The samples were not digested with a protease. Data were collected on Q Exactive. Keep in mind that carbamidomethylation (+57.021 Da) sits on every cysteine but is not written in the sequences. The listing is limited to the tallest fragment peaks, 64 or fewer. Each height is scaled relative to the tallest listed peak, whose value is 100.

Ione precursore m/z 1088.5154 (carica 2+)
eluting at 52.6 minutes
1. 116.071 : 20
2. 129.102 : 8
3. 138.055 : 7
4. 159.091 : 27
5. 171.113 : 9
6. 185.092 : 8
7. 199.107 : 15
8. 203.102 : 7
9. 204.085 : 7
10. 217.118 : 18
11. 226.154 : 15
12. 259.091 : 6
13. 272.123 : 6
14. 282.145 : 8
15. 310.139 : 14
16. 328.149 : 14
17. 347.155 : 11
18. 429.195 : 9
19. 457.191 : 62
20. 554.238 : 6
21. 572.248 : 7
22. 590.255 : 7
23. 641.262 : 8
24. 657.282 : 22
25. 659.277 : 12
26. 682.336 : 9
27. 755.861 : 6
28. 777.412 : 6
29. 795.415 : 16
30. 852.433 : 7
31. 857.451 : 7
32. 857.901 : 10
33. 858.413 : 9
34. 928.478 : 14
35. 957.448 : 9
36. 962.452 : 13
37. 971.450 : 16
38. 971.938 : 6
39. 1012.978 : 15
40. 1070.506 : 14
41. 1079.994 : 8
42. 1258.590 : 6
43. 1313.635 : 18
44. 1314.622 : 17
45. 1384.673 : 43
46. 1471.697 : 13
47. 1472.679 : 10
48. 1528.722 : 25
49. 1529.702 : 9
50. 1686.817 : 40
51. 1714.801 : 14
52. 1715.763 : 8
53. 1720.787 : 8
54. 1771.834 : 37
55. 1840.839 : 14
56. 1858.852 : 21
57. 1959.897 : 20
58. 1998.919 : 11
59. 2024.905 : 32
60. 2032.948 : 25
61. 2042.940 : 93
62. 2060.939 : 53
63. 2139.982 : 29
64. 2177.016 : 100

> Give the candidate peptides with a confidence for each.
PTEEPKLGSTCLASGWGSTTP
Assignment confidence: very high, 99%

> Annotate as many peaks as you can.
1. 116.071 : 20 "y1"
2. 129.102 : 8 "?"
3. 138.055 : 7 "?"
4. 159.091 : 27 "imm(W)"
5. 171.113 : 9 "a2"
6. 185.092 : 8 "internal TT-H2O"
7. 199.107 : 15 "b2"
8. 203.102 : 7 "internal TT"
9. 204.085 : 7 "?"
10. 217.118 : 18 "y2"
11. 226.154 : 15 "internal PK"
12. 259.091 : 6 "internal EE"
13. 272.123 : 6 "?"
14. 282.145 : 8 "?"
15. 310.139 : 14 "b3-H2O"
16. 328.149 : 14 "b3"
17. 347.155 : 11 "internal GSTT"
18. 429.195 : 9 "a4"
19. 457.191 : 62 "b4"
20. 554.238 : 6 "b5"
21. 572.248 : 7 "?"
22. 590.255 : 7 "?"
23. 641.262 : 8 "?"
24. 657.282 : 22 "?"
25. 659.277 : 12 "?"
26. 682.336 : 9 "b6"
27. 755.861 : 6 "b15-H2O^2"
28. 777.412 : 6 "b7-H2O"
29. 795.415 : 16 "b7"
30. 852.433 : 7 "b8"
31. 857.451 : 7 "?"
32. 857.901 : 10 "b16^2"
33. 858.413 : 9 "?"
34. 928.478 : 14 "?"
35. 957.448 : 9 "?"
36. 962.452 : 13 "?"
37. 971.450 : 16 "b19-H2O^2"
38. 971.938 : 6 "b19-NH3^2"
39. 1012.978 : 15 "?"
40. 1070.506 : 14 "?"
41. 1079.994 : 8 "precursor-NH3^2"
42. 1258.590 : 6 "?"
43. 1313.635 : 18 "b12"
44. 1314.622 : 17 "?"
45. 1384.673 : 43 "b13"
46. 1471.697 : 13 "b14"
47. 1472.679 : 10 "?"
48. 1528.722 : 25 "b15"
49. 1529.702 : 9 "?"
50. 1686.817 : 40 "?"
51. 1714.801 : 14 "b16"
52. 1715.763 : 8 "?"
53. 1720.787 : 8 "?"
54. 1771.834 : 37 "b17"
55. 1840.839 : 14 "b18-H2O"
56. 1858.852 : 21 "b18"
57. 1959.897 : 20 "b19"
58. 1998.919 : 11 "?"
59. 2024.905 : 32 "?"
60. 2032.948 : 25 "a20"
61. 2042.940 : 93 "b20-H2O"
62. 2060.939 : 53 "b20"
63. 2139.982 : 29 "?"
64. 2177.016 : 100 "?"